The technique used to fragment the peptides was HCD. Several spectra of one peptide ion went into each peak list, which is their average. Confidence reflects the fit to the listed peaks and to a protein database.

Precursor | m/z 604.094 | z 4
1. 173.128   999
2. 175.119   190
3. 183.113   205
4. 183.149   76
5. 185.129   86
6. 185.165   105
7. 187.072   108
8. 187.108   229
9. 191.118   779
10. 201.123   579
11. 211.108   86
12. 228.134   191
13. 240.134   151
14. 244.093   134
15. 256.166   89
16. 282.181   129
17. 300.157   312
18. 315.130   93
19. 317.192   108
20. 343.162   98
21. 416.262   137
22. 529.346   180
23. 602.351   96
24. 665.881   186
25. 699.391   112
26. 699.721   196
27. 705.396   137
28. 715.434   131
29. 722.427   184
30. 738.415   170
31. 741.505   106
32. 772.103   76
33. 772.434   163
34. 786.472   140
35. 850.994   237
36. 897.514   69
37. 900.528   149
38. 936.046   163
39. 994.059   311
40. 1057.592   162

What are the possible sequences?
1. VTVQDAVEKIGNRFDLVLVAAR: 99%

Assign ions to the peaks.
a(2) (173.128), y(1) (175.119), b(2)-H2O (183.113), DA internal (187.072), b(2) (201.123), VQ internal (228.134), QD internal (244.093), b(3)-H2O (282.181), AVE internal (300.157), QDA internal (315.130), y(3) (317.192), VQD internal (343.162), y(4) (416.262), y(5) (529.346), y(12)++ (665.881), b(19)+++ (699.721), y(19)+++ (705.396), y(13)++ (722.427), y(20)+++ (738.415), y(21)+++ (772.103), y(21)+++ M+1 (772.434), y(14)++ (786.472), y(15)++ (850.994), y(16)++ (900.528), y(17)++ (936.046), y(19)++ (1057.592)

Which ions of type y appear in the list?
y1, y3, y4, y5, y12, y13, y14, y15, y16, y17, y19, y20 and y21.

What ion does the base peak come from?
What appears at m/z 173.128 is a(2), namely the first 2 residues (VT), charge 1+, minus CO.

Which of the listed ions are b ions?
b2 and b19.

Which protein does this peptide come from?
DNA-directed RNA polymerase subunit omega (rpoZ, P0A800), residues 4 to 25.